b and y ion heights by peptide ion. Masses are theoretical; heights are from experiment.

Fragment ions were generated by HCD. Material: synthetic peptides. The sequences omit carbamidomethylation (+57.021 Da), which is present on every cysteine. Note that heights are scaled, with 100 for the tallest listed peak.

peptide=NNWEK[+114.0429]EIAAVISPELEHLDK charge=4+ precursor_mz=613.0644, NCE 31
147.113 9 y1
229.093 26 b2
262.140 7 y2
415.172 12 b3
458.201 8 b6^2
490.756 100 y8^2
512.283 10 y4
514.743 5 b7^2
534.272 73 y9^2
544.215 13 b4
550.262 5 b8^2
585.781 8 b9^2
590.814 42 y10^2
635.315 3 b10^2
640.348 19 y11^2
675.867 20 y12^2
711.385 22 y13^2
754.409 14 y6
767.927 4 y14^2
883.452 9 y7
915.396 22 b6
980.505 73 y8
1028.480 5 b7
1067.537 59 y9
1170.554 5 b9
1180.621 16 y10

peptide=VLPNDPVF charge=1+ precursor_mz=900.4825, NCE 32
213.160 5 b2
265.155 10 y2
362.207 76 y3
424.255 3 b4
477.234 31 y4
539.282 4 b5
591.277 4 y5
636.335 2 b6
688.330 100 y6
735.404 3 b7
801.414 7 y7

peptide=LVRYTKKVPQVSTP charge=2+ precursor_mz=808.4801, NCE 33
116.071 9 y1
213.160 2 b2
217.118 9 y2
369.261 8 b3
494.819 10 b8^2
531.277 3 y5
532.324 2 b4
543.345 6 b9^2
607.374 39 b10^2
628.330 18 y6
633.372 6 b5
656.909 60 b11^2
700.425 29 b12^2
727.398 2 y7
750.948 100 b13^2
761.467 14 b6
855.493 2 y8
889.562 28 b7
988.630 67 b8
1213.742 5 b10
1312.810 4 b11
1399.842 1 b12